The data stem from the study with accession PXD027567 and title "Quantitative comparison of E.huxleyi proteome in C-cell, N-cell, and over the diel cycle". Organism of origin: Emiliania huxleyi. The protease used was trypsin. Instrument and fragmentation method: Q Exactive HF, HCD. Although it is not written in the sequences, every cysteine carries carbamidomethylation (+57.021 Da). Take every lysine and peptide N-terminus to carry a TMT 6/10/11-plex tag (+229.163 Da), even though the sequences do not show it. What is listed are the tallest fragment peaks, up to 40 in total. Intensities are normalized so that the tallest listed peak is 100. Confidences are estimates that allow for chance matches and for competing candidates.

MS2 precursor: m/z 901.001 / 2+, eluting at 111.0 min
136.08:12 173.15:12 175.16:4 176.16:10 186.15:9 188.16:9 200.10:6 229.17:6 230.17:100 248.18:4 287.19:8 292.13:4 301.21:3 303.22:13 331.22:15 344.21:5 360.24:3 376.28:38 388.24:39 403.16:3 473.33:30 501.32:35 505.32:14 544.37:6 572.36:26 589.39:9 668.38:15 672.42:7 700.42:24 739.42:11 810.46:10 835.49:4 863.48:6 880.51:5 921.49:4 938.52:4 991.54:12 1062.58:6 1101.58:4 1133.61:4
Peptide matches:
1. TGLAQYQAAYEK (99%)
Modifications: only the fixed ones | Calculated mass: 1799.9823 Da | Cleavages seen: 11 of 11 | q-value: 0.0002
Assignments: {"y1": 376.28, "y2": 505.32, "y3": 668.38, "y4": 739.42, "y5": 810.46, "y6": 938.52, "y7": 1101.58, "b1": 331.22, "b2": 388.24, "b3": 501.32, "b4": 572.36, "b5": 700.42, "b6": 863.48, "b7": 991.54, "b8": 1062.58, "b9": 1133.61, "y6-NH3": 921.49, "a1": 303.22, "a2": 360.24, "a3": 473.33, "a4": 544.37, "a5": 672.42, "a6": 835.49, "AQ internal": 200.10, "QY internal": 292.13, "immonium Y": 136.08, "intact tag": 230.17}